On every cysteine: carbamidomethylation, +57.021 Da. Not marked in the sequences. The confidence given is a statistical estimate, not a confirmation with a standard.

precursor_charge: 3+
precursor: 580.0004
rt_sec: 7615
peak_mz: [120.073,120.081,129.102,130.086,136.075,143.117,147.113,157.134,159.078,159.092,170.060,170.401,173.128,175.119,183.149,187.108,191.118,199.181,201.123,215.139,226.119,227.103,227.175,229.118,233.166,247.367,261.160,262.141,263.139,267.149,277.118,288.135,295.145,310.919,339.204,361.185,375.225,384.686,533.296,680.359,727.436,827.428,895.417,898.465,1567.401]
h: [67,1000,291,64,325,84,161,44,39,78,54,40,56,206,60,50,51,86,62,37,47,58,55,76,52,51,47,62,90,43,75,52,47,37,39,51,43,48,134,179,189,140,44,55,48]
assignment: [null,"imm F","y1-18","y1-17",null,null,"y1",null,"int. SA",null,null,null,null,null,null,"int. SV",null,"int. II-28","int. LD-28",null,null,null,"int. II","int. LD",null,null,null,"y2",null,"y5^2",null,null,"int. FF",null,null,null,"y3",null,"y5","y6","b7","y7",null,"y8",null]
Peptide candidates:
1. KSVLEGIIAFFSALDK [0.99]
Mods: none
Molecular formula: C82H132N18O23
Backbone bonds with an ion: 8 of 15
From protein: Fanconi anemia group I protein (FANCI, Q9NVI1)
Observed mass: 1736.979 Da
Order not shown by the fragments: K1-I7, S12-A13

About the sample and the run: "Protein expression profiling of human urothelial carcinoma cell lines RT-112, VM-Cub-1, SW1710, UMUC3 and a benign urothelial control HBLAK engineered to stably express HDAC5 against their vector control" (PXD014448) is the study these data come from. Sample from Homo sapiens. The sample: strain: UM-UC-3; material: cultured cells; genotype: HDAC5 overexpression (lentiviral); health: urothelial carcinoma; medium: DMEM GlutaMAX with 10% fetal calf serum. Protease used: trypsin. Precursors were fragmented using HCD; instrument: Q Exactive.